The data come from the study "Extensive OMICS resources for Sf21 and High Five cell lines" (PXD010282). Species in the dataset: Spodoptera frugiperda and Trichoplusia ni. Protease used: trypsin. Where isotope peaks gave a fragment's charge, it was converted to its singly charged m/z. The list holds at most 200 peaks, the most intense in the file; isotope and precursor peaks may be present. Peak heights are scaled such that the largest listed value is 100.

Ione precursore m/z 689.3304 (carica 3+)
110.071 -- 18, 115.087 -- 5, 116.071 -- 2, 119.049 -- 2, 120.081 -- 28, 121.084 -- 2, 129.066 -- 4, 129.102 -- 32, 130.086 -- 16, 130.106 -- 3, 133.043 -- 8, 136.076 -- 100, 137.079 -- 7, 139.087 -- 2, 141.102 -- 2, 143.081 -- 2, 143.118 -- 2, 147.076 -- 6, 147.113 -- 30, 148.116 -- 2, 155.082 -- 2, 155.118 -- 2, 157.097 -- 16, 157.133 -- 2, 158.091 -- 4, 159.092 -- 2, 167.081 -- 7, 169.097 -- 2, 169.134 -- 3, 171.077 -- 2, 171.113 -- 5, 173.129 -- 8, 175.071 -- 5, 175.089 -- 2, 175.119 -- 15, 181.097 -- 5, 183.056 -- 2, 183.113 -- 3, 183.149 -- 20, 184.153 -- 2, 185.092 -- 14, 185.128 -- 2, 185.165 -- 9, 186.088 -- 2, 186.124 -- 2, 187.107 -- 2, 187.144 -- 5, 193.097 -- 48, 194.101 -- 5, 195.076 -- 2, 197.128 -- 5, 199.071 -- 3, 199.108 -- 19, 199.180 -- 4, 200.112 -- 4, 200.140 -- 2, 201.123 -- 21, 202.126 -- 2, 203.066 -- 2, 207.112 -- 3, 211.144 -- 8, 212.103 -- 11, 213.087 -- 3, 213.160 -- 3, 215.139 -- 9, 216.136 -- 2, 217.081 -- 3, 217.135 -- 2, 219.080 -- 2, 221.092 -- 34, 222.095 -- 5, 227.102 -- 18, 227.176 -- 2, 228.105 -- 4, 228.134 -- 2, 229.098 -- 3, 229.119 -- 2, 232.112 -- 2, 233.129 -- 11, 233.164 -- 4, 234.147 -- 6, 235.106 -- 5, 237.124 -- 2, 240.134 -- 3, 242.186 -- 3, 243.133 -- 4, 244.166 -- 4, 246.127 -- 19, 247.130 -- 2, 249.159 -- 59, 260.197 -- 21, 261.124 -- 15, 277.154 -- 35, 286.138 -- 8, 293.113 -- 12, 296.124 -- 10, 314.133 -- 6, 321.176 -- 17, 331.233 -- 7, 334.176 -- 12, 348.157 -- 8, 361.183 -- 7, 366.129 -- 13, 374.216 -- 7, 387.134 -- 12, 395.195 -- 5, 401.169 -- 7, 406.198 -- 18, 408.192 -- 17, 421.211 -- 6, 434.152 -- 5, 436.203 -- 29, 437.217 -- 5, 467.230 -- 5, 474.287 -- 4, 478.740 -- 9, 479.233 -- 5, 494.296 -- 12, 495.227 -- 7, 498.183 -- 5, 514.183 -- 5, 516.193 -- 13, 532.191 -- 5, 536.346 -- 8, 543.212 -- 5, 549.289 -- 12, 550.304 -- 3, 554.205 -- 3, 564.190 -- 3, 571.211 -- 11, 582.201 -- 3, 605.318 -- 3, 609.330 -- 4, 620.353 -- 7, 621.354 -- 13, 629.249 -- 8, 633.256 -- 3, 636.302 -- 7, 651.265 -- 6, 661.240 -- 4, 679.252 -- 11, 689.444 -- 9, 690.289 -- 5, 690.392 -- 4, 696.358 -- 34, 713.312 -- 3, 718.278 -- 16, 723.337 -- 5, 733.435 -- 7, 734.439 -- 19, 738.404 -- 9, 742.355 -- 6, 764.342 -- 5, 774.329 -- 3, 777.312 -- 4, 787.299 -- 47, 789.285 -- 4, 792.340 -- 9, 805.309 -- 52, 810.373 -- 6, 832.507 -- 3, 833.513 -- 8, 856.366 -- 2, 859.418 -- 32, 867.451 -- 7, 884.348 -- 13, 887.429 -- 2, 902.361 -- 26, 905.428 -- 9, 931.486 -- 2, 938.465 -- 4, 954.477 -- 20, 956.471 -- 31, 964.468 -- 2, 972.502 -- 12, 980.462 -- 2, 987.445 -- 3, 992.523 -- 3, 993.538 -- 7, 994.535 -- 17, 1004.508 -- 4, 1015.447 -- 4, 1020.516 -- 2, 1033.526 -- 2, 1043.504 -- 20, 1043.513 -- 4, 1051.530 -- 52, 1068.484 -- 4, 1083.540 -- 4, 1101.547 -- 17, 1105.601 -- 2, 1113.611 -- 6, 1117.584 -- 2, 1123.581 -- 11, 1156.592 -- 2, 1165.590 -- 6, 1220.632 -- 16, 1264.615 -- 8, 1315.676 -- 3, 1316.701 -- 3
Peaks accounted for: 110.07 = Imm-H, 120.08 = Imm-F, 121.08 = Imm-F isotope, 129.10 = y1-H2O+, 130.09 = y1-NH3+, 130.11 = y1-H2O+ isotope, 133.04 = a1+, 136.08 = Imm-Y, 137.08 = Imm-Y isotope, 147.11 = y1+, 148.12 = y1+ isotope, 187.14 = y3++, 242.19 = y2-H2O+, 246.13 = a2+, 247.13 = a2+ isotope, 260.20 = y2+, 296.12 = internal-PSE-H2O, 314.13 = internal-PSE, 366.13 = internal-SDY, 401.17 = internal-PSES, 434.15 = b3+, 516.19 = internal-PSESD, 536.35 = y4+, 571.21 = b4+, 679.25 = internal-PSESDY, 690.29 = a5+, 718.28 = b5+, 738.40 = y6+, 777.31 = a6+, 787.30 = b6-H2O+, 805.31 = b6+, 867.45 = y7+, 884.35 = b7-H2O+, 902.36 = b7+, 954.48 = y8+, 1015.45 = b8+, 1033.53 = y9-H2O+, 1051.53 = y9+
Proposed sequence: C(+57.02)IC(+57.02)HFSPIPSESDYILK (firm)
Modified residues: carbamidomethylation on C1 and carbamidomethylation on C3
Share of listed intensity explained: 34%
Backbone bonds with an ion: 13 of 16
Precursor neutral mass: 2064.969 Da
Cleavage: one end was not made by the enzyme
Order taken from the database: C1-C3, S12-D13